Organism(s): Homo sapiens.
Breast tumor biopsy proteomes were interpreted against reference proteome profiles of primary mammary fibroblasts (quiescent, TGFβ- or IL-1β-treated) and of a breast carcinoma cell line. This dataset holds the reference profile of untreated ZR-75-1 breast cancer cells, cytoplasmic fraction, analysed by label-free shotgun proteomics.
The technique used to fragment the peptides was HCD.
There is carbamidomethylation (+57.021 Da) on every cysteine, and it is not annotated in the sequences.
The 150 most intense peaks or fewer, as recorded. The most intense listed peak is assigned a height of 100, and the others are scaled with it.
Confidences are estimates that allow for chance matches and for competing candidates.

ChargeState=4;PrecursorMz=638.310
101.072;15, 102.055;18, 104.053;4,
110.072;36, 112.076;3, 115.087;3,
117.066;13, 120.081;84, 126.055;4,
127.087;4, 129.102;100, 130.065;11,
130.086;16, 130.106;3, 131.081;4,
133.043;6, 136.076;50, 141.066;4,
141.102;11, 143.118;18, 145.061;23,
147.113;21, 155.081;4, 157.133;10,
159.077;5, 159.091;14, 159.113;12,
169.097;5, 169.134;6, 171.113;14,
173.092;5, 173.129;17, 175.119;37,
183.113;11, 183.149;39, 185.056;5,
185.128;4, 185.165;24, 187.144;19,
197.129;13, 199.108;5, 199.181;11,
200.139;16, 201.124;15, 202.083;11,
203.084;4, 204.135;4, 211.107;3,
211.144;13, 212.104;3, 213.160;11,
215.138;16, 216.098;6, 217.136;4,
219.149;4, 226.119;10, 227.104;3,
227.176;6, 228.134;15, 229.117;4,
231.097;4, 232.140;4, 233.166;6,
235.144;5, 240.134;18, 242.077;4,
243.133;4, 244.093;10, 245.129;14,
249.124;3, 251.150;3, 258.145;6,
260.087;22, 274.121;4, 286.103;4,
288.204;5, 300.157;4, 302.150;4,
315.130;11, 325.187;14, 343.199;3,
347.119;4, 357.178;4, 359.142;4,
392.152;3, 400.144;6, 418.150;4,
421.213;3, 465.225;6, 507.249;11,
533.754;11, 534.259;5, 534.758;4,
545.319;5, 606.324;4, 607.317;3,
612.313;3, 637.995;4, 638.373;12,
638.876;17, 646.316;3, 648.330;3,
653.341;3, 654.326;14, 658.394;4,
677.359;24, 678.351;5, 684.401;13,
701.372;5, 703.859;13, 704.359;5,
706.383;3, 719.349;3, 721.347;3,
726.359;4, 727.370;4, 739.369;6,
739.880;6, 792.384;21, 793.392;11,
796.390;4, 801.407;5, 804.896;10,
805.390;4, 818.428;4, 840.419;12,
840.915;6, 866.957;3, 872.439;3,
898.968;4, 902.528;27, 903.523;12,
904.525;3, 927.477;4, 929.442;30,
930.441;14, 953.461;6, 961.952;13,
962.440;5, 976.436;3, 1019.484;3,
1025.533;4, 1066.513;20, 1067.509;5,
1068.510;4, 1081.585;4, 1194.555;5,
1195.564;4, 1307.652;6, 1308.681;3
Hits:
1. SGDSAPLNEAMAVLQHHDAVSGTSR 90%
Bond coverage: 18 of 24; Protein match: Lysosomal alpha-mannosidase (MAN2B1, O00754); Protein's organism: Homo sapiens; Order not shown by the fragments: S1-G2, P6-L7, N8-E9, S21-S24
Identified fragments: 175.119 [y1], 507.249 [y5], 606.324 [y6], 677.359 [y7], 792.384 [y8], 929.442 [y9], 465.225 [y9^2], 1066.513 [y10], 533.754 [y10^2], 1194.555 [y11], 1307.652 [y12], 654.326 [y12^2], 703.859 [y13^2], 739.369 [y14^2], 804.896 [y15^2], 840.419 [y16^2], 961.952 [y18^2], 145.061 [b2], 260.087 [b3], 347.119 [b4], 418.150 [b5], 245.129 [y2-17], 796.390 [y15-17^2], 953.461 [y18-17^2], 242.077 [b3-18], 400.144 [b5-18], 117.066 [a2], 240.134 [int(AVS-18)], 258.145 [int(AVS)], 274.121 [int(AMA)], 315.130 [int(NEA)], 325.187 [int(PLN)], 357.178 [int(LNE)], 101.072 [immonium Q], 102.055 [immonium E], 104.053 [immonium M], 110.072 [immonium H], 534.259 [y10^2 13C], 534.758 [y10^2 13C2], 704.359 [y13^2 13C], 793.392 [y8 13C], 805.390 [y15^2 13C], 840.915 [y16^2 13C], 930.441 [y9 13C], 1067.509 [y10 13C], 1068.510 [y10 13C2], 1195.564 [y11 13C]